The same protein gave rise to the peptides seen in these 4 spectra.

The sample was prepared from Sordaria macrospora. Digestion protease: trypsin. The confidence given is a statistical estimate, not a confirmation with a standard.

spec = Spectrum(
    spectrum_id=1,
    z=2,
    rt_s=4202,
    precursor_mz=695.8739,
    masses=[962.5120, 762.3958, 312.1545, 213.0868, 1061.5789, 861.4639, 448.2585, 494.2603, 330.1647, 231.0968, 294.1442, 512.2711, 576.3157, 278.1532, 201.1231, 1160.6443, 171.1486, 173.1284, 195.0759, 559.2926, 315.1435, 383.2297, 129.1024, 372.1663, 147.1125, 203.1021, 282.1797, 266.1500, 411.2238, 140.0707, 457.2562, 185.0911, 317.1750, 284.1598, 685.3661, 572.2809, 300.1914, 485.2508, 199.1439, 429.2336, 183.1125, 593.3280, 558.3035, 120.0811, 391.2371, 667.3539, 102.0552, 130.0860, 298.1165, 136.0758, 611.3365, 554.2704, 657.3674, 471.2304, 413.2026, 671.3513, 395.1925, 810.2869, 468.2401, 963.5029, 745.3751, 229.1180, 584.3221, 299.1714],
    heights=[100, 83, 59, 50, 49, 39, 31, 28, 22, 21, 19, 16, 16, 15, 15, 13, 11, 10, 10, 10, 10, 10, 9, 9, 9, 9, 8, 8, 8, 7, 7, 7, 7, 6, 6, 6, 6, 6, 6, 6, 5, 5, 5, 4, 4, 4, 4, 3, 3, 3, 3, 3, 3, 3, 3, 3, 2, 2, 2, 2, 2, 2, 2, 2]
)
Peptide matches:
#1 ETVVTVWQGIMK (confident, 99%)
Peak labels: 962.5120 is y(8); 762.3958 is y(6); 312.1545 is b(3)-H2O; 213.0868 is b(2)-H2O; 1061.5789 is y(9); 861.4639 is y(7); 448.2585 is y(4); 330.1647 is b(3); 231.0968 is b(2); 512.2711 is b(5)-H2O; 576.3157 is y(5); 278.1532 is y(2); 201.1231 is internal-TV; 1160.6443 is y(10); 171.1486 is internal-VV-CO; 173.1284 is internal-TV-CO; 559.2926 is y(5)-NH3; 315.1435 is internal-WQ; 129.1024 is y(1)-H2O; 372.1663 is internal-WQG; 147.1125 is y(1); 203.1021 is a(2); 282.1797 is internal-TVV-H2O; 411.2238 is b(4)-H2O; 300.1914 is internal-TVV; 485.2508 is internal-WQGI; 199.1439 is internal-VV; 429.2336 is b(4); 183.1125 is internal-TV-H2O; 391.2371 is y(3); 102.0552 is a(1); 130.0860 is y(1)-NH3; 611.3365 is b(6)-H2O; 471.2304 is internal-VWQG; 745.3751 is y(6)-NH3; 299.1714 is internal-QGI

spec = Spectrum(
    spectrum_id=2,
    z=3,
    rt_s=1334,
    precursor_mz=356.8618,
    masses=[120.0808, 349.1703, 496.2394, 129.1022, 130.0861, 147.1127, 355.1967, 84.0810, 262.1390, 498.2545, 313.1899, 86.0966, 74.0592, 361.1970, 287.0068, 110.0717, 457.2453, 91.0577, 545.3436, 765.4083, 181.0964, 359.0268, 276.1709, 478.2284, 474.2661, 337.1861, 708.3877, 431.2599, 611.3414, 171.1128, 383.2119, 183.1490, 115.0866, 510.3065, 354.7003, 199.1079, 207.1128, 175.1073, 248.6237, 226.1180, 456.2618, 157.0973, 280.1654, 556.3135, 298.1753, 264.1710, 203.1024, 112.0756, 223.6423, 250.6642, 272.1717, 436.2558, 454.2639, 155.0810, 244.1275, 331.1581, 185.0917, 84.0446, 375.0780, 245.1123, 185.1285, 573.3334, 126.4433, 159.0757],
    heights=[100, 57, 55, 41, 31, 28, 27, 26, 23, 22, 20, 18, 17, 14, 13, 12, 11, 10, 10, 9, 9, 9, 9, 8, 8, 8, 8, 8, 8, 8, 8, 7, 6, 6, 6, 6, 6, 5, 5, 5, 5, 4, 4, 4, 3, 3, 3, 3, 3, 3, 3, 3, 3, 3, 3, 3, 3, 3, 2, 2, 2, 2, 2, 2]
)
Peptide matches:
#1 FKPTVFSDK (confident, 99%)
Peak labels: 120.0808 is Imm-F; 349.1703 is y(3); 496.2394 is y(4); 129.1022 is y(1)-H2O; 130.0861 is y(1)-NH3; 147.1127 is y(1); 84.0810 is Imm-K-NH3; 262.1390 is y(2); 74.0592 is y(1)++; 457.2453 is b(4)-NH3; 545.3436 is a(5); 181.0964 is internal-PT-H2O; 276.1709 is b(2); 478.2284 is y(4)-H2O; 474.2661 is b(4); 171.1128 is internal-PT-CO; 199.1079 is internal-PT; 248.6237 is y(4)++; 456.2618 is b(4)-H2O; 280.1654 is internal-PTV-H2O; 556.3135 is b(5)-NH3; 298.1753 is internal-PTV; 244.1275 is y(2)-H2O; 331.1581 is y(3)-H2O; 245.1123 is y(2)-NH3; 573.3334 is b(5)

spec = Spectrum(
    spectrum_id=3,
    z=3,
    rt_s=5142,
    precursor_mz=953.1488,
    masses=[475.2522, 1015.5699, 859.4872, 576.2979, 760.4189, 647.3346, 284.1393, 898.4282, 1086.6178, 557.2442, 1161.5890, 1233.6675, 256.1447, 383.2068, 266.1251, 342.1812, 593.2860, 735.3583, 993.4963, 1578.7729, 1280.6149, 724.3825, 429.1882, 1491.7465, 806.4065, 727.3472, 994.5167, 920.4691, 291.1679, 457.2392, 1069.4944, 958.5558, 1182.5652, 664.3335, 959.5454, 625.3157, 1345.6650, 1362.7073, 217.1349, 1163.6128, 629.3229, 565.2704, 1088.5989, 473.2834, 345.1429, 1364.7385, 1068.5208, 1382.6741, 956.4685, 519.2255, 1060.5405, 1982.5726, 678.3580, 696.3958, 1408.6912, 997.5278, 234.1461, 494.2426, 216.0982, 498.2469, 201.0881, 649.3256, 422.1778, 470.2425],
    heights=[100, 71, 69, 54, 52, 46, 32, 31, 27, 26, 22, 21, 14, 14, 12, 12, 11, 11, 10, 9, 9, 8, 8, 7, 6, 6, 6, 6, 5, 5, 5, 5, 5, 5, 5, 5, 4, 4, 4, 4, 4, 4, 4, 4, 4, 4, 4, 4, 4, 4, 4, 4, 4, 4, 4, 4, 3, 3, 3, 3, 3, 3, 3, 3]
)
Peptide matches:
#1 YQHQPPFPWVSGAEFAGVVLATPSGSK (confident, 99%)
Peak labels: 475.2522 is y(5); 1015.5699 is y(11); 859.4872 is y(9); 576.2979 is y(6); 760.4189 is y(8); 647.3346 is y(7); 284.1393 is internal-PW; 898.4282 is b(7); 1086.6178 is y(12); 557.2442 is b(4); 1233.6675 is y(13); 256.1447 is internal-PW-CO; 383.2068 is internal-PWV; 266.1251 is internal-QH; 342.1812 is internal-PPF; 1280.6149 is b(10); 724.3825 is internal-PPFPWV; 429.1882 is b(3); 291.1679 is y(3); 457.2392 is y(5)-H2O; 958.5558 is y(10); 625.3157 is internal-PPFPW; 1362.7073 is y(14); 629.3229 is y(7)-H2O; 345.1429 is internal-SGAE; 234.1461 is y(2); 216.0982 is internal-SGA; 498.2469 is b(8)++; 201.0881 is internal-AE; 470.2425 is internal-QPPF

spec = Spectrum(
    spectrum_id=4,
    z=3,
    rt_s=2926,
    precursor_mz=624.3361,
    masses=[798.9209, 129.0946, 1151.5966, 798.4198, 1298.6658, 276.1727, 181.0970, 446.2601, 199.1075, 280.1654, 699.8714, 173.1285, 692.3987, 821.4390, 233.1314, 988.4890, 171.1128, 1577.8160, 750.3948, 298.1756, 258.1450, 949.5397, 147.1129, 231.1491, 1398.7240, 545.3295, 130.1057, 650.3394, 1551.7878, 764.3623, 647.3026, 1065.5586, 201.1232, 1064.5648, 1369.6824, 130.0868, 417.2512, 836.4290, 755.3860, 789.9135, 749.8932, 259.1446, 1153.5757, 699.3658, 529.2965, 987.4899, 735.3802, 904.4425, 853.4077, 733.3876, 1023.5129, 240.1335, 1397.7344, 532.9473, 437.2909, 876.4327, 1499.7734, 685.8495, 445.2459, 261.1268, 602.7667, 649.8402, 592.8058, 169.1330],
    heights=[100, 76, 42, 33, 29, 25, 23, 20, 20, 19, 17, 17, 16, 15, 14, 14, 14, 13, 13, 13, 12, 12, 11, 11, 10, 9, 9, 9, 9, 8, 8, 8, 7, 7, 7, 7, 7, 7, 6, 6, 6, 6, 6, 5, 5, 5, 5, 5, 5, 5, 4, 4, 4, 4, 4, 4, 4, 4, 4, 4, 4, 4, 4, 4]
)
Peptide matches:
#1 FKPTVFSDKEFVGLEK (confident, 99%)
Peak labels: 1151.5966 is y(10); 1298.6658 is y(11); 276.1727 is b(2); 446.2601 is y(4); 280.1654 is internal-PTV-H2O; 692.3987 is y(6); 821.4390 is y(7); 298.1756 is internal-PTV; 258.1450 is y(2)-H2O; 949.5397 is y(8); 147.1129 is y(1); 545.3295 is y(5); 647.3026 is internal-PTVFSD; 1064.5648 is y(9); 130.0868 is y(1)-NH3; 417.2512 is internal-FVGL; 789.9135 is b(14)-NH3++; 749.8932 is y(13)++; 259.1446 is b(2)-NH3; 699.3658 is y(12)++; 1397.7344 is y(12); 445.2459 is internal-PTVF; 649.8402 is y(11)++

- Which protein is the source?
  Enoyl reductase (ER) domain-containing protein (SMACR_01624, A0A8S9A326).

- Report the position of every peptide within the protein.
  YQHQPPFPWVSGAEFAGVVLATPSGSK (52-78), ETVVTVWQGIMK (274-285), FKPTVFSDK (292-300), FKPTVFSDKEFVGLEK (292-307).

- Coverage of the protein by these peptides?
  16% coverage, from 55 of 337 residues.